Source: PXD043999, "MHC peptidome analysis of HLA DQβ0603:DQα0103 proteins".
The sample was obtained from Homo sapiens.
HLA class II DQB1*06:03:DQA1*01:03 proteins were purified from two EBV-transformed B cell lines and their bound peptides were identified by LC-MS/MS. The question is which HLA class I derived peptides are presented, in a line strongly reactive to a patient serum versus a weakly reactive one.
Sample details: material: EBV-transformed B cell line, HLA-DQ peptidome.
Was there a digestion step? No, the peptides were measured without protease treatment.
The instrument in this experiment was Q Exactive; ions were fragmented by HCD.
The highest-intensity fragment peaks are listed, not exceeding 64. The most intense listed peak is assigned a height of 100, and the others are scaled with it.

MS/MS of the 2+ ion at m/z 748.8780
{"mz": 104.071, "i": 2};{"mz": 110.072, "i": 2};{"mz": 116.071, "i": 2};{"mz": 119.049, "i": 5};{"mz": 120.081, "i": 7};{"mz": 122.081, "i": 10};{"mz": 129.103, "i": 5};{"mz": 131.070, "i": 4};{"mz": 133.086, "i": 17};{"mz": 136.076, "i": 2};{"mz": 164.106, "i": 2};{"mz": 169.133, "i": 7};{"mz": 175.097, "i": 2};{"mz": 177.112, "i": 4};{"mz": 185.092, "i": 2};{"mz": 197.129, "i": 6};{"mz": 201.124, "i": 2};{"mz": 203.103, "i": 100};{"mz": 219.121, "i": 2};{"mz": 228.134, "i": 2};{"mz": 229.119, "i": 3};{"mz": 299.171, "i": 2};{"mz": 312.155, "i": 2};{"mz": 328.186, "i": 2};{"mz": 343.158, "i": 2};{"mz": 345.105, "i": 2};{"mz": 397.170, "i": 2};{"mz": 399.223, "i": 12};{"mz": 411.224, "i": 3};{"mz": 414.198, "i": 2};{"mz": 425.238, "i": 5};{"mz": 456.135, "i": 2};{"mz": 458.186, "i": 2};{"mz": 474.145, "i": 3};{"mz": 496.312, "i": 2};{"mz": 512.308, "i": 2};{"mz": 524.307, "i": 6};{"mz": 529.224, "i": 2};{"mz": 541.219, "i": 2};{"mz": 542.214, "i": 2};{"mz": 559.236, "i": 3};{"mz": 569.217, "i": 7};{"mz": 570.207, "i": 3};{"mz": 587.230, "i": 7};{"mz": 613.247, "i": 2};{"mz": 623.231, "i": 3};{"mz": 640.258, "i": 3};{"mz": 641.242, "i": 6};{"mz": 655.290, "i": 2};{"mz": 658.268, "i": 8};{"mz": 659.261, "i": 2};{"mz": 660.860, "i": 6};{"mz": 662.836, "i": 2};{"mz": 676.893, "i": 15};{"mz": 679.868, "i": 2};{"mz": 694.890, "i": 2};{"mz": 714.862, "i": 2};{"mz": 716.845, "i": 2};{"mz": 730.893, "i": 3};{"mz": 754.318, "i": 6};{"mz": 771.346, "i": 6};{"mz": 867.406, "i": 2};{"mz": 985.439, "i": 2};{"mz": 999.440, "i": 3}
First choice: EDDNIAIIDVPVPS
Confidence: 90%
Calculated monoisotopic mass: 1495.7406 Da
Precursor mass error: +0.6 ppm
Matched intensity: 62%
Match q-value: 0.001
Protein match: Integral membrane protein 2A (ITM2A, O43736)
Organism: Homo sapiens
Neutral mass: 1495.741 Da
Fragment assignments: y2 = 203.103, y4 = 399.223, b6 = 658.268, int(VP-CO) = 169.133, b5-H2O = 569.217, b5 = 587.230, b7 = 771.346, int(VP) = 197.129, b7-NH3 = 754.318, b6-NH3 = 641.242, int(IDVP) = 425.238, a5 = 559.236, b6-H2O = 640.258, b5-NH3 = 570.207, int(ID) = 229.119, b4 = 474.145, int(DVPV) = 411.224, int(DNI) = 343.158, int(NIA) = 299.171, int(DVP) = 312.155, int(DDNI) = 458.186, b4-H2O = 456.135, y2-H2O = 185.092, int(IDV) = 328.186, int(ID-CO) = 201.124, int(DDN) = 345.105, b8-NH3 = 867.406, int(DNIA) = 414.198, int(NI) = 228.134